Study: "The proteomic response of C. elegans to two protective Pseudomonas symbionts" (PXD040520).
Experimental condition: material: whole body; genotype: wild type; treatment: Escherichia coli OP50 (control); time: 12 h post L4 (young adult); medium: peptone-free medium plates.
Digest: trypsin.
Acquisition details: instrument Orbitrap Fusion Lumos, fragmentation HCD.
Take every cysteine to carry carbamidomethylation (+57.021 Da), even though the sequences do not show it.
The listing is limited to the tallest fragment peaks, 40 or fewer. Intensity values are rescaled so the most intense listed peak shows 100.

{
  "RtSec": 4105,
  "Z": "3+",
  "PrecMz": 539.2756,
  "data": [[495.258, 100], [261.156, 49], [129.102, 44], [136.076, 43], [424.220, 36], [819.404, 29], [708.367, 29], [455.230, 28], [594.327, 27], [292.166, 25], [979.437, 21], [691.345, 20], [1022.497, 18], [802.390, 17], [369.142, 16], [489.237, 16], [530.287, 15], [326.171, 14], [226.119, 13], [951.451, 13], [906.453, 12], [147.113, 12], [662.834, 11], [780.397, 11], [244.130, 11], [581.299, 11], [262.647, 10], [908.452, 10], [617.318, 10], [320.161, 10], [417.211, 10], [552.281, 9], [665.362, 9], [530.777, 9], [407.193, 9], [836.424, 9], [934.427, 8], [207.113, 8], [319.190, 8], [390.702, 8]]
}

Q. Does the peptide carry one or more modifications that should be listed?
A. No modifications to list.

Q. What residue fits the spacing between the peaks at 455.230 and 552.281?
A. The gap amounts to 97.051; the matching residue is proline (P) at residue mass 97.053.

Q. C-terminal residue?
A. Residue: lysine (K).

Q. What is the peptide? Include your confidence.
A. YKYPLDQNVAYNK - 99%

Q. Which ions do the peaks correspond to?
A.
  129.102 y1-H2O
  136.076 immonium Y
  147.113 y1
  244.130 y2-NH3
  261.156 y2
  292.166 b2
  326.171 internal PLD
  390.702 b6++
  407.193 y3-NH3
  424.220 y3
  455.230 b3
  489.237 internal YPLD
  495.258 y4
  552.281 b4
  581.299 y10++
  594.327 y5
  662.834 y11++
  665.362 b5
  691.345 y6-NH3
  708.367 y6
  780.397 b6
  819.404 y7-NH3
  836.424 y7
  908.452 b7
  934.427 y8-NH3
  951.451 y8
  1022.497 b8

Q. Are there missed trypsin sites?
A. 1, on the C-terminal side of K2.

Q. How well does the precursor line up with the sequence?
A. From the calculated m/z, 539.2753, an error of +0.5 ppm follows.

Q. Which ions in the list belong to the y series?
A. y1, y2, y3, y4, y5, y6, y7, y8, y10 and y11.

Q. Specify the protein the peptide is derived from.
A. Probable 4-aminobutyrate aminotransferase, mitochondrial (gta-1, Q21217), residues 235 to 247.